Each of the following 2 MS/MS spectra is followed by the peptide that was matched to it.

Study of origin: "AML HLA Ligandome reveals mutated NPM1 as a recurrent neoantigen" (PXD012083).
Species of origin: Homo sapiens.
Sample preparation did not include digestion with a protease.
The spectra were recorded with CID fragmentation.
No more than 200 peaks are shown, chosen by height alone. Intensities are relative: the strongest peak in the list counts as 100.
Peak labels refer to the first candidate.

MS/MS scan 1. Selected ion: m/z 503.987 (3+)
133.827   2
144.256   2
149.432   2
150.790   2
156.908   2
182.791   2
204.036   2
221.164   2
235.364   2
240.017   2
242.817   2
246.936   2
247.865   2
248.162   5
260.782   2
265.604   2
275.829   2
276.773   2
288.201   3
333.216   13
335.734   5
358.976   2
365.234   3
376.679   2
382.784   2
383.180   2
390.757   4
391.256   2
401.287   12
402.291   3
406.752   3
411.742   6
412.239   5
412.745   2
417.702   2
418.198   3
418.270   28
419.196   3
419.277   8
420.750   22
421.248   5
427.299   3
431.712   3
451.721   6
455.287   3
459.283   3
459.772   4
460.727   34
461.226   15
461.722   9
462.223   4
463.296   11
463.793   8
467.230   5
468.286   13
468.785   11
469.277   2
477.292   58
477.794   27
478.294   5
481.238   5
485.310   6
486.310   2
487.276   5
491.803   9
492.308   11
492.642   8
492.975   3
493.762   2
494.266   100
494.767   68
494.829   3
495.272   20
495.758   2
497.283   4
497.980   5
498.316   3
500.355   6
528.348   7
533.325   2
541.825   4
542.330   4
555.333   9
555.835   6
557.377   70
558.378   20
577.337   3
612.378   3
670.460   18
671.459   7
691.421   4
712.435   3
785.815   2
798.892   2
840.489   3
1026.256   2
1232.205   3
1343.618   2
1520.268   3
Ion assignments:
mz,ion
288.201,y2
335.734,y6²⁺
401.287,y3
402.291,y3 M+1
411.742,b8-H2O²⁺
420.750,b8²⁺
421.248,b8²⁺ M+1
427.299,b4
468.286,b9-H2O²⁺
468.785,b9-H2O²⁺ M+1
477.292,b9²⁺
477.794,b9²⁺ M+1
478.294,b9²⁺ M+2
491.803,y9²⁺
492.308,y9²⁺ M+1
497.283,b10-NH3²⁺
497.980,precursor-H2O³⁺
498.316,precursor-H2O³⁺ M+1
500.355,y4
528.348,b5
533.325,y10-H2O²⁺
555.333,b11²⁺
555.835,b11²⁺ M+1
557.377,y5
558.378,y5 M+1
670.460,y6
671.459,y6 M+1
691.421,y13²⁺
712.435,b7
840.489,b8
Possible peptides: {"KKGLTPSQIGVILR": 0.99}

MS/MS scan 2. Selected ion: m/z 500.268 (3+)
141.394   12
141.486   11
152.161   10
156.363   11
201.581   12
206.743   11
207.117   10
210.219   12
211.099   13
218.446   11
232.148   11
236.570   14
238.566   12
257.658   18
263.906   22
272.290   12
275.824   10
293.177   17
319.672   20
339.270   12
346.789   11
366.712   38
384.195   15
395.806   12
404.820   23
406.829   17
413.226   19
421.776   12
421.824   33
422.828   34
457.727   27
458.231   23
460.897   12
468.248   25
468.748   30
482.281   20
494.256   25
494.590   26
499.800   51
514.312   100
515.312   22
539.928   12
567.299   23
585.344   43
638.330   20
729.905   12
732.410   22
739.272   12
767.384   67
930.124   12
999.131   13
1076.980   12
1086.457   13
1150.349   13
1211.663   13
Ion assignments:
mz,ion
207.117,b4²⁺
257.658,y4²⁺
293.177,y5²⁺
319.672,b7²⁺
366.712,y6²⁺
384.195,b8²⁺
413.226,b4
457.727,b9²⁺
458.231,b9²⁺ M+1
494.256,precursor-H2O³⁺
494.590,precursor-NH3³⁺
514.312,y4
515.312,y4 M+1
567.299,b6
585.344,y5
638.330,b7
732.410,y6
767.384,b8
Possible peptides: {"NRAAPGAEFAPNKR": 0.90}